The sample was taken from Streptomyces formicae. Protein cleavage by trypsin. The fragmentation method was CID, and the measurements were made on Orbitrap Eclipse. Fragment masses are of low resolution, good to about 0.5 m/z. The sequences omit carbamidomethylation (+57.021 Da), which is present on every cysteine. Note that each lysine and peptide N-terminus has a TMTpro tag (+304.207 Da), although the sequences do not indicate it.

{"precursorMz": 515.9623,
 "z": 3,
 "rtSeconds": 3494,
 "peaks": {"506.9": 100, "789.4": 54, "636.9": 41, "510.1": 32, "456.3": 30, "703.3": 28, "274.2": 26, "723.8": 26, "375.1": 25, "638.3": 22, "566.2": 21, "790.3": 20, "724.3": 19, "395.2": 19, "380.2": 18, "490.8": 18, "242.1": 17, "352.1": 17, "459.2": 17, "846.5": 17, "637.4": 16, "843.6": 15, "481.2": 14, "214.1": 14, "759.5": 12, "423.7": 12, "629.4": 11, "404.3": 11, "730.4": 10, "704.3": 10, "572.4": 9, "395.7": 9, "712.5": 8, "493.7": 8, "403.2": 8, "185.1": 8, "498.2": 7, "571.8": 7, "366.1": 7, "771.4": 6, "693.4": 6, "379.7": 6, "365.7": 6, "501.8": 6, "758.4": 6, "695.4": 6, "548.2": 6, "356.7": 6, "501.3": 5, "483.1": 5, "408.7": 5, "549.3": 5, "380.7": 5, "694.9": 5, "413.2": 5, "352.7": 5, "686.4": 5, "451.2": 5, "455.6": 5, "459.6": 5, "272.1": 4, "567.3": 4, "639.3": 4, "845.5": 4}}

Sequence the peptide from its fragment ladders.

The 3+ precursor ion, m/z 515.9623, has neutral mass 1544.865 Da.

y series, reading in from the C-terminus, initial value water plus a proton (19.018):
y2 274.2: +255.2 = a gap that fits R + V (order open)
y3 403.2: +129.0 = E
y4 566.2: +163.0 = Y
y5 703.3: +137.1 = H
Final y -> MH+: 842.6 = an unread stretch

From a start of one proton (1.007), the b ions read from the N-terminal end:
b1 404.3: +403.3 = V with the terminal +304.21
b2 501.3: +97.0 = P
b 629.4: +128.1 = a gap that fits Q, or A + G (order open)
b 730.4: +101.0 = T
b 843.6: +113.2 = L/I

These singly charged ions give only part of the sequence: VP[gap 128.1]TLHYE[gap 255.2]. Read L as L or I.

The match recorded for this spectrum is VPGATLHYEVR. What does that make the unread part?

128.1 = GA (calculated 128.059)
255.2 = VR (calculated 255.170)
Peptide mass: 1544.864 Da (calculated).

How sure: 99%
Assigned peaks:
  636.9 b9²⁺
  510.1 precursor-H2O³⁺
  703.3 y5
  274.2 y2
  566.2 y4
  490.8 b7²⁺
  352.1 y5²⁺
  459.2 y7²⁺
  843.6 b6
  629.4 b4
  404.3 b1
  730.4 b5
  704.3 y5+i
  712.5 b5-H2O
  403.2 y3
  571.8 y10²⁺
  548.2 y4-H2O
  501.3 b2
  408.7 y6²⁺
  567.3 y4+i